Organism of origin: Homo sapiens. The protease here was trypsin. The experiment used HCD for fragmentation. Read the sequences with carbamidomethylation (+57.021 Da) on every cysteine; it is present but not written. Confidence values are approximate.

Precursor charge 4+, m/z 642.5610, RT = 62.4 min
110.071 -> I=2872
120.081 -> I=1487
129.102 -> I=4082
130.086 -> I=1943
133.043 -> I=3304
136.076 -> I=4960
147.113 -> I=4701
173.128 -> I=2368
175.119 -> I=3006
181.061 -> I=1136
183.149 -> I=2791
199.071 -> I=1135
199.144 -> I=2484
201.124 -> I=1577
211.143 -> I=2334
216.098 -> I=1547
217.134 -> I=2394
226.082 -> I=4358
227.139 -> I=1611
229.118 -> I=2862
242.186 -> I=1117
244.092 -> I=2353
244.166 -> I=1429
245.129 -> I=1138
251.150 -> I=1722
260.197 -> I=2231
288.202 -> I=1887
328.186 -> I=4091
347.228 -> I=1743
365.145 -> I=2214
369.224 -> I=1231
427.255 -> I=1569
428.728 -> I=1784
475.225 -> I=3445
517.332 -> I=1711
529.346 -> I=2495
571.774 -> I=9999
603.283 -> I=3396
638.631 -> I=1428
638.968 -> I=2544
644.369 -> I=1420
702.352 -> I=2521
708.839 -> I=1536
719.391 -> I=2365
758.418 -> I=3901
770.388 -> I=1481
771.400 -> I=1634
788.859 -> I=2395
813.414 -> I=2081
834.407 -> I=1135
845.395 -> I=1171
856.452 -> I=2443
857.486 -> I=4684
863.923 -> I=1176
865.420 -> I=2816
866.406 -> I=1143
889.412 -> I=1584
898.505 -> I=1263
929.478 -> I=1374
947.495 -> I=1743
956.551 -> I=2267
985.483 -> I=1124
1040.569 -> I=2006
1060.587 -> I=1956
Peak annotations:
m/z 147.113: y1
m/z 260.197: y2
m/z 347.228: y3
m/z 517.332: y5
m/z 719.391: y7
m/z 856.452: y8
m/z 428.728: y8²⁺
m/z 985.483: y9
m/z 708.839: y13²⁺
m/z 788.859: y14²⁺
m/z 845.395: y15²⁺
m/z 638.631: y17³⁺
m/z 244.092: b2
m/z 129.102: y1-H2O
m/z 130.086: y1-NH3
m/z 242.186: y2-H2O
m/z 201.124: y4-NH3²⁺
m/z 226.082: b2-H2O
m/z 216.098: a2
m/z 110.071: imm. H
m/z 133.043: imm. C(cam)
m/z 638.968: y17³⁺ M+1
Best candidate: ENSPLLHSICSACLEHSDVASLK [0.99]
Calculated monoisotopic mass: 2566.2156 Da | Explained intensity: 34% | Bond coverage: 12 of 22 | Source protein: Catenin alpha-3 (CTNNA3, Q9UI47) | Protein positions: 213-235 | Observed mass: 2566.215 Da